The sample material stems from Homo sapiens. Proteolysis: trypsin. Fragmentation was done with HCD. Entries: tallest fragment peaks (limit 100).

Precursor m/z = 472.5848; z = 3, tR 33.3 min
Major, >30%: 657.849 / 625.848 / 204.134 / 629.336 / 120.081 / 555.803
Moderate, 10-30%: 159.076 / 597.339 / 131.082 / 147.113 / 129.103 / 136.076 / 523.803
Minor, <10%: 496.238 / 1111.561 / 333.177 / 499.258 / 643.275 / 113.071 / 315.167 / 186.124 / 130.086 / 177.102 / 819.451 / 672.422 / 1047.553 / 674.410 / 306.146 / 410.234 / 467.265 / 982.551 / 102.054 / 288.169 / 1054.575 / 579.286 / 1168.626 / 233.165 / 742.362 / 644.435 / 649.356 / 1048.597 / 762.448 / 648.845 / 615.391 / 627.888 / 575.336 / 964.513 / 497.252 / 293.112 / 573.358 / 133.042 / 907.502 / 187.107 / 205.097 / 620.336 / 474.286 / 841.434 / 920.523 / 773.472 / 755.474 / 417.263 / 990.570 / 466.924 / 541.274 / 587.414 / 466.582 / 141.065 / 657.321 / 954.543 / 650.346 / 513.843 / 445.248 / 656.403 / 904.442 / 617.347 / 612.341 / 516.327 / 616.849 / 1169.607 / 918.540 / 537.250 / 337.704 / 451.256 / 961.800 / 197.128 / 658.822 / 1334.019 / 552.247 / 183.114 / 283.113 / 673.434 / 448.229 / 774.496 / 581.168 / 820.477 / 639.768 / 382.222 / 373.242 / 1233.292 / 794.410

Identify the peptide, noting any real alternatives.
TGFIRVVM[Oxidation]YEGK
Match probability: 0.99

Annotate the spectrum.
{"E immonium": 102.054, "F immonium": 120.081, "y1-H2O": 129.103, "y1-NH3": 130.086, "a2": 131.082, "Y immonium": 136.076, "b2-H2O": 141.065, "y1": 147.113, "b2": 159.076, "int GF-CO": 177.102, "y2-H2O": 186.124, "y2-NH3": 187.107, "y2": 204.134, "int GF": 205.097, "b5²⁺": 288.169, "int YE": 293.112, "b3": 306.146, "y3-H2O": 315.167, "y3": 333.177, "b6²⁺": 337.704, "int FIR": 417.263, "precursor-H2O³⁺": 466.582, "y8-CH4SO²⁺": 467.265, "int GFIR": 474.286, "y4": 496.238, "y8²⁺": 499.258, "int FIRV": 516.327, "y9-CH4SO²⁺": 523.803, "y9²⁺": 555.803, "b5": 575.336, "y10-CH4SO²⁺": 597.339, "y10-H2O²⁺": 620.336, "y11-CH4SO²⁺": 625.848, "y10²⁺": 629.336, "y5": 643.275, "y11-H2O²⁺": 648.845, "y11²⁺": 657.849, "b7": 773.472}

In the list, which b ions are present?
b2, b3, b5, b6 and b7.